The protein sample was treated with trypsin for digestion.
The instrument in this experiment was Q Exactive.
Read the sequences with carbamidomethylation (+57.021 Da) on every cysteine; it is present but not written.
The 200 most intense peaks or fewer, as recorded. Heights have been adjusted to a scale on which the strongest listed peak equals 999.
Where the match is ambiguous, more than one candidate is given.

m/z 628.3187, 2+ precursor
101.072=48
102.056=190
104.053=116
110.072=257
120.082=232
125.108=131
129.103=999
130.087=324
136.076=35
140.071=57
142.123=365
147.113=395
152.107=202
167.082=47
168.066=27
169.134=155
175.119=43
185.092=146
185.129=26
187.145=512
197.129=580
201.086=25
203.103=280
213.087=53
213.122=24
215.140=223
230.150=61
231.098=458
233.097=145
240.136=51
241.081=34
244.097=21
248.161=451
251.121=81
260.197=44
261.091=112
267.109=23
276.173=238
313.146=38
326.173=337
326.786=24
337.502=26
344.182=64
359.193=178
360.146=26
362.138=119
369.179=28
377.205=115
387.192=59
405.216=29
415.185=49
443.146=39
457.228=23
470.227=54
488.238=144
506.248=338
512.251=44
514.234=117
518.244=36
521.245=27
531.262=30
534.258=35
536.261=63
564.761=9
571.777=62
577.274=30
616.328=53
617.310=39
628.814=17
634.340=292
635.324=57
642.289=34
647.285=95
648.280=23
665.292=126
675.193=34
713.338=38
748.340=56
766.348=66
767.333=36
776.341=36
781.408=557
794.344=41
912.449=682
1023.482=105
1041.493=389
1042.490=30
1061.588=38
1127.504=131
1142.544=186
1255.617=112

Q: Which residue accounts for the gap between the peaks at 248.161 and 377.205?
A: Subtraction gives 129.044, which matches the residue mass of glutamate (E) (129.043).

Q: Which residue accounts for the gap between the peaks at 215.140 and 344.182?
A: A gap of 129.042 fits glutamate (E), residue mass 129.043.

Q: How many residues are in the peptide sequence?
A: Length: 10 residues.

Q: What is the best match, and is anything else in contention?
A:
1. LTEMFKEETK	99%

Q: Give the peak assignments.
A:
- imm E, 102.056
- imm M, 104.053
- imm F, 120.082
- y1-H2O, 129.103
- y1-NH3, 130.087
- y1, 147.113
- a2, 187.145
- b2-H2O, 197.129
- internal TE-CO, 203.103
- internal TE-H2O, 213.087
- b2, 215.140
- y2-H2O, 230.150
- internal TE, 231.098
- internal EM-CO, 233.097
- y2, 248.161
- internal EM, 261.091
- internal FK, 276.173
- b3-H2O, 326.173
- b3, 344.182
- y3-H2O, 359.193
- internal TEM, 362.138
- y3, 377.205
- internal FKE, 405.216
- y4-H2O, 488.238
- y4, 506.248
- y8-H2O 2+, 512.251
- y8 2+, 521.245
- internal FKEE, 534.258
- y9 2+, 571.777
- y5-H2O, 616.328
- y5-NH3, 617.310
- y5, 634.340
- y6, 781.408
- y7, 912.449
- y8-H2O, 1023.482
- y8, 1041.493
- y8 M+1, 1042.490
- y9, 1142.544

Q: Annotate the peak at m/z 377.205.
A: m/z: 377.205 | Ion: y3 | Description: the last 3 residues (ETK), charge 1+

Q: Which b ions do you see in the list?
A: b2 and b3.